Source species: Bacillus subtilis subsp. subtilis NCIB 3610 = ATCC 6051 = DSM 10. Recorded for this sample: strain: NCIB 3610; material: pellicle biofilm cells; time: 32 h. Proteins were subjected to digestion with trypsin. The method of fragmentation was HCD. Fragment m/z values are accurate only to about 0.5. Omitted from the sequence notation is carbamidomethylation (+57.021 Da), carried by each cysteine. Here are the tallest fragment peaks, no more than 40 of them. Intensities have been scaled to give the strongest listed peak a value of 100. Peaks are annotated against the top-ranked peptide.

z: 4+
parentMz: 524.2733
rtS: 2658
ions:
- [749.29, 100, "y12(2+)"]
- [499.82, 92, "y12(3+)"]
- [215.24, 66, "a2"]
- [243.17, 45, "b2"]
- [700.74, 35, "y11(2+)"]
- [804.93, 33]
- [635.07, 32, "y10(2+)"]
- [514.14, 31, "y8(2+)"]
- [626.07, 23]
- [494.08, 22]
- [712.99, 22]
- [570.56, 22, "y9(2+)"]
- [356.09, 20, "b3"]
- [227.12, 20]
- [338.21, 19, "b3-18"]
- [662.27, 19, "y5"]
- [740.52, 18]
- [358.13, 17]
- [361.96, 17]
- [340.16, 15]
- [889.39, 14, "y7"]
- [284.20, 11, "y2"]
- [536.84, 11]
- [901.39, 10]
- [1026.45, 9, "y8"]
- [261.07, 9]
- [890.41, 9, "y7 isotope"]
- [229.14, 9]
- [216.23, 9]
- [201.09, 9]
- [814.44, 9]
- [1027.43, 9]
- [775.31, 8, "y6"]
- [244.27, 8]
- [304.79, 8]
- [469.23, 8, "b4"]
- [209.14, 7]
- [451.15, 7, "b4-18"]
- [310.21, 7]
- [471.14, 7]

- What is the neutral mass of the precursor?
  Applying (m/z − 1.00728) × 4 yields 2093.064 Da.

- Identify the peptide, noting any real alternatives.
  EIILEPMEIHNLYNTHK [firm]